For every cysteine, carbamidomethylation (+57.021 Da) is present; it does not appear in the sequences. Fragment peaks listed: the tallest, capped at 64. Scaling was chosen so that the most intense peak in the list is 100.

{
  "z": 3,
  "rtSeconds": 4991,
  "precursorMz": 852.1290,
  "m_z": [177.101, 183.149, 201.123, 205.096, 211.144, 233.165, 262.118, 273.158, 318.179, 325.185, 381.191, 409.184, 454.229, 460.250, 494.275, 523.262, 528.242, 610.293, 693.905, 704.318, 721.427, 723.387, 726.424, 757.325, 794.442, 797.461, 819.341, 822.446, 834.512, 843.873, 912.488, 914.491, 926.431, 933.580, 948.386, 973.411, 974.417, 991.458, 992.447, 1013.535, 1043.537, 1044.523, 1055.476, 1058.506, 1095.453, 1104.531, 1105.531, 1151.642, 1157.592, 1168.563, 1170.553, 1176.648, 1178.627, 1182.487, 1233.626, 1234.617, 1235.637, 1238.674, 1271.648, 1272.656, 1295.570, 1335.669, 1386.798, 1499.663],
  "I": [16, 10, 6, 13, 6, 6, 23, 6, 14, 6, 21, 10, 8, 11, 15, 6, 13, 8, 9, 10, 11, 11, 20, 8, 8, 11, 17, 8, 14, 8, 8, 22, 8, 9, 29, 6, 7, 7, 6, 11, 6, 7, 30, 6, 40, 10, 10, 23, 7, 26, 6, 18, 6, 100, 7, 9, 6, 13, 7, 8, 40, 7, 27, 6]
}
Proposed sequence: ILEHM(ox)SAQEIPINEVIFNSLIK
ID confidence: 0.90
Not ruled out: -
Monoisotopic mass: 2553.3513 Da
Precursor mass error: +5.4 ppm
Source protein: Leucine-rich PPR motif-containing protein, mitochondrial (A0A7M7LV84)
Position in protein: 204-225
Residues the ladder does not order: I1-Q8, P11-I12, N13-E14, F17-K22
Peak identities:
y6	721.427
y7	834.512
y8	933.580
y10	1176.648
y12	1386.798
y12++	693.905
b8	926.431
b9	1055.476
b9++	528.242
b10	1168.563
Likely co-fragmented peptide: GFGFLSFEDEDAVDR, charge 2, m/z 852.38; its peaks: b2 205.096, b3 262.118, b4 409.184, y4 460.250, y6 704.318, y7 819.341, y8 948.386, y9 1095.453, y10 1182.487, y11 1295.570, y13 1499.663

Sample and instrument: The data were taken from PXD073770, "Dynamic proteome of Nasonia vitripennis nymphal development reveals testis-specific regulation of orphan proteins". The sample was sourced from Nasonia vitripennis. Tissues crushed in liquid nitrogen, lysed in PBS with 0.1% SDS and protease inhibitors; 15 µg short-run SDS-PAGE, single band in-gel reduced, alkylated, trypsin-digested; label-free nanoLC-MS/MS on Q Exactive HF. Digestion of the proteins employed trypsin. Which instrument? Q Exactive HF.